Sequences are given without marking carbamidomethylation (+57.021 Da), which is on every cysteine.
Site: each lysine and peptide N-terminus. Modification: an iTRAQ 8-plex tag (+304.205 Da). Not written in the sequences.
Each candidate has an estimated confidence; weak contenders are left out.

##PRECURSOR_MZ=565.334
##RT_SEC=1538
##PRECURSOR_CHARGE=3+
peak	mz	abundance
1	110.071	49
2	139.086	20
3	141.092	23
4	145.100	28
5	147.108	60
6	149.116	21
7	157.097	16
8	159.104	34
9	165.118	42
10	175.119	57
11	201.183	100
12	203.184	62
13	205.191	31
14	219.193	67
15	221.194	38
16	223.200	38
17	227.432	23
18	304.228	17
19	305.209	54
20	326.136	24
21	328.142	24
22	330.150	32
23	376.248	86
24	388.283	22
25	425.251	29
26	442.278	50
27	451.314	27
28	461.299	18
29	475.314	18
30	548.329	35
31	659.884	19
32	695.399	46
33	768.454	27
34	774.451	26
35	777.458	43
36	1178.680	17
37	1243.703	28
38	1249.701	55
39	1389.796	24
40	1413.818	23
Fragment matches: 175.119 = y(1) | 376.248 = b(1) | 425.251 = y(4)-NH3 | 442.278 = y(4) | 475.314 = b(2) | 659.884 = y(9)²⁺ | 695.399 = b(8)-NH3²⁺ | 1389.796 = b(8)-NH3
Peptide call: AVEESKPGLR (strong)
Calculated monoisotopic mass: 1692.9984 Da
Explained intensity: 23%
Cleavages seen: 4 of 9
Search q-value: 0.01
Order not shown by the fragments: E3-K6, P7-L9

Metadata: The sample material stems from Capra hircus. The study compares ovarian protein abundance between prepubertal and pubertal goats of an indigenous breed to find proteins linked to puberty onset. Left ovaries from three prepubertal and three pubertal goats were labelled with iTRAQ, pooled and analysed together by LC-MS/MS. Experimental condition: strain: Anhui white goat; material: ovary; itraq mix: prepubertal and pubertal ovaries. Proteins were cut into peptides with trypsin. The peptides were measured on Q Exactive HF.